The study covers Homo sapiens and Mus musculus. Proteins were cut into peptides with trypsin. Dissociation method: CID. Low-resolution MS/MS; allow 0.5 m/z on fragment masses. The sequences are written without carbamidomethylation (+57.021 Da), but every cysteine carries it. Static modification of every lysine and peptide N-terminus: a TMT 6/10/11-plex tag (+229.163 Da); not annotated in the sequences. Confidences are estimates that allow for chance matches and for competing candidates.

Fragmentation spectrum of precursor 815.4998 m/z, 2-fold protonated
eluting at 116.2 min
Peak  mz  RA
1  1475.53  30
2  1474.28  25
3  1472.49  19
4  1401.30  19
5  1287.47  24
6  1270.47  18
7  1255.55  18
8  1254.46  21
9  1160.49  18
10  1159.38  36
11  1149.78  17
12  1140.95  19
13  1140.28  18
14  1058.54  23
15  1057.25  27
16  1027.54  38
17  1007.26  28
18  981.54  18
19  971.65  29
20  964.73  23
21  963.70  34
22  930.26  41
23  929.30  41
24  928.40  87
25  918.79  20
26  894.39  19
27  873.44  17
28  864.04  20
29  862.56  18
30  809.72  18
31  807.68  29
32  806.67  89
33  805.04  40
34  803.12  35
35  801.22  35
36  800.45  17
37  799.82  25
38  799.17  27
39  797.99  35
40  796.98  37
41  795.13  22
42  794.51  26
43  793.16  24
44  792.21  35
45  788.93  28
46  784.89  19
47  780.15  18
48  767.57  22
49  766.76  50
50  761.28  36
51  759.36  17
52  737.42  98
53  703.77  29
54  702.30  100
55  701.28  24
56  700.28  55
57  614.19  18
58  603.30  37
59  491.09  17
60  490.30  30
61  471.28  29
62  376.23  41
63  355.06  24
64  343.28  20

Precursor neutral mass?
1628.985 Da, the result of (m/z minus 1.00728) times 2.

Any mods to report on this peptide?
No, there is none to report.

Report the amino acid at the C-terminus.
K, that is, lysine.

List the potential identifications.
IQTQIDVINK
Chance of being right: 99%

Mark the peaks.
343.28 b1
376.23 y1
471.28 b2
490.30 y2
603.30 y3
700.28 b4
701.28 b4 isotope
702.30 y4
800.45 y5-NH3
806.67 p-H2O++
928.40 b6
929.30 b6 isotope
930.26 y6
1027.54 b7
1058.54 y7
1159.38 y8
1160.49 y8 isotope
1254.46 b9
1255.55 b9 isotope
1287.47 y9

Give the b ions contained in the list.
b1, b2, b4, b6, b7 and b9.